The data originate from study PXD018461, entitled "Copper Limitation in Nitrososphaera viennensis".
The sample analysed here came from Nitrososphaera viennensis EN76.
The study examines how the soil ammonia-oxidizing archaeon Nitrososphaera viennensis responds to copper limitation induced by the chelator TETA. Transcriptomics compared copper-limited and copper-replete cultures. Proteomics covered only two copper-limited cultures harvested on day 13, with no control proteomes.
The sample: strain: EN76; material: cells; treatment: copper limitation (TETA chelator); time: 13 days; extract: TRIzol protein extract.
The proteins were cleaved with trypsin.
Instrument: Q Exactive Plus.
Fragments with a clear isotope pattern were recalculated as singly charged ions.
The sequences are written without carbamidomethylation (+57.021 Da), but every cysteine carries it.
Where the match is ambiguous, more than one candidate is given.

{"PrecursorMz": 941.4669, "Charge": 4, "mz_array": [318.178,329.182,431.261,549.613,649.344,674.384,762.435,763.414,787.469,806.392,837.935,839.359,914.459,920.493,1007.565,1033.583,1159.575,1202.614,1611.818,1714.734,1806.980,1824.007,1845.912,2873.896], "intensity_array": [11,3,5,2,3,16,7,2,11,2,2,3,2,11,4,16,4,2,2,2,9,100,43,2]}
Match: SAIGLNNHIIWQNNDQVPHSVTSDDGYIDKINGK
Confidence: fairly high, 90%
PTMs: none; Molecular formula: C163H252N48O55; Error: -0.3 ppm; Matched intensity: 47%; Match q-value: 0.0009; Organism: Nitrososphaera viennensis; Order not fixed by the main ion series: S1-G4, L5-I9, W11-V17, P18-H19, S20-D25, G26-Y27, D29-K30, N32-K34
Interpreted peaks:
  1845.912 y17
  1033.583 b10
  674.384 y6
  787.469 y7
  920.493 b9
  318.178 y3
  431.261 y4
  1007.565 y9
  329.182 b4
  806.392 y15 2+
  1202.614 b11-NH3
  914.459 y17-H2O 2+